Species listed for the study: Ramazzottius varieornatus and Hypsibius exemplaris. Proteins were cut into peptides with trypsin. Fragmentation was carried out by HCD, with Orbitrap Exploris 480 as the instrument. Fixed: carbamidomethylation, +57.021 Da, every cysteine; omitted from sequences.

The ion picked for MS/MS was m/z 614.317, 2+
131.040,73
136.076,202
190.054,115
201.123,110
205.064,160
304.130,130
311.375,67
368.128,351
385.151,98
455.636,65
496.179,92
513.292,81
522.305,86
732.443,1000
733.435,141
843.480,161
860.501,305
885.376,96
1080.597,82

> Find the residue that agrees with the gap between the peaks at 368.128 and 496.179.
Difference 128.051, in line with glutamine (Q) (residue mass 128.059).

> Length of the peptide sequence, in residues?
10 amino acid residues.

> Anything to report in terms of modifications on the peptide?
Yes, list oxidation on M1.

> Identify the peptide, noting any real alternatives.
1. M[Oxidation]GYQPLAYLR: almost certain, 99%

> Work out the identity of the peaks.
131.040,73 ?
136.076,202 immonium Y
190.054,115 ?
201.123,110 ?
205.064,160 b2
304.130,130 b3-CH4SO
311.375,67 ?
368.128,351 b3
385.151,98 ?
455.636,65 ?
496.179,92 b4
513.292,81 ?
522.305,86 y4
732.443,1000 y6
733.435,141 ?
843.480,161 y7-NH3
860.501,305 y7
885.376,96 ?
1080.597,82 y9

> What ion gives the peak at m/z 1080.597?
Peak at m/z 1080.597, assigned y9: the last 9 residues (GYQPLAYLR), charge 1+.

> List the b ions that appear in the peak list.
b2, b3 and b4.